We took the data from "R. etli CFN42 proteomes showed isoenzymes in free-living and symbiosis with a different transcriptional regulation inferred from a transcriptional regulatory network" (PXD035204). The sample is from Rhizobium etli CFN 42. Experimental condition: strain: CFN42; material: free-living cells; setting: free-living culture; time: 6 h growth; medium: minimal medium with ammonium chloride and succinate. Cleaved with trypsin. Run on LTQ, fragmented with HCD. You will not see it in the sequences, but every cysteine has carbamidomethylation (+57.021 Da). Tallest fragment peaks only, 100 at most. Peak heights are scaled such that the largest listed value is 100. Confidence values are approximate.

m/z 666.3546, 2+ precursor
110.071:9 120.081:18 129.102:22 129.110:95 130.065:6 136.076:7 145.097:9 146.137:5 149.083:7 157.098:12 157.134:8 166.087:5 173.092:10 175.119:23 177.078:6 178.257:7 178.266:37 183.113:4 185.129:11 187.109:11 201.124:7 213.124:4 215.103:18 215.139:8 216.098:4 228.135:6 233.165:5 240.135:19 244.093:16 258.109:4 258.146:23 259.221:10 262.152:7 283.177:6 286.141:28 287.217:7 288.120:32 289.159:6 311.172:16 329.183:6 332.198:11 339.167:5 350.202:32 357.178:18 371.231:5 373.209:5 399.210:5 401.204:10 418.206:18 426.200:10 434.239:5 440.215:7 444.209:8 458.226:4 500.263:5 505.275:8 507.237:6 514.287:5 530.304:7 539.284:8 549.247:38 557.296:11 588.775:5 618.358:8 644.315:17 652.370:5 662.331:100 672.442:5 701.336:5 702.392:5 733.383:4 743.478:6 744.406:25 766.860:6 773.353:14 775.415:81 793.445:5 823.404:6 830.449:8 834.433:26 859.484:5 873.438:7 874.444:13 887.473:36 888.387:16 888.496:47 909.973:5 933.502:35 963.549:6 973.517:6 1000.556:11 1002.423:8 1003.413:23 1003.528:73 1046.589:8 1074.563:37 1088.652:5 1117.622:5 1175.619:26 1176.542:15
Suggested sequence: GVTADLIIMNER - firm, 99%
Modifications: none
Chemical formula: C56H98N16O19S
Theoretical neutral mass: 1330.6915 Da
Error: +2.4 ppm
Intensity explained: 46%
Backbone bonds with an ion: 9 of 11
Organism: Rhizobium etli
Order not fixed by the main ion series: G1-V2, N10-E11
Fragment ions: y5 = 662.331 | y6 = 775.415 | y8 = 1003.528 | y7 = 888.496 | y4 = 549.247 | y9 = 1074.563 | internal TAD = 288.120 | y10 = 1175.619 | y1 = 175.119 | b3 = 258.146 | a2 = 129.102 | b3-H2O = 240.135 | y3 = 418.206 | y5-H2O = 644.315 | internal NE = 244.093 | b4-H2O = 311.172 | b2 = 157.098 | b6 = 557.296 | b5-H2O = 426.200 | internal TADL = 401.204 | internal TA = 173.092 | internal TA-CO = 145.097 | b5 = 444.209 | b6-H2O = 539.284 | internal VT = 201.124 | b4 = 329.183 | b7-H2O = 652.370 | internal VT-H2O = 183.113 | internal NE-CO = 216.098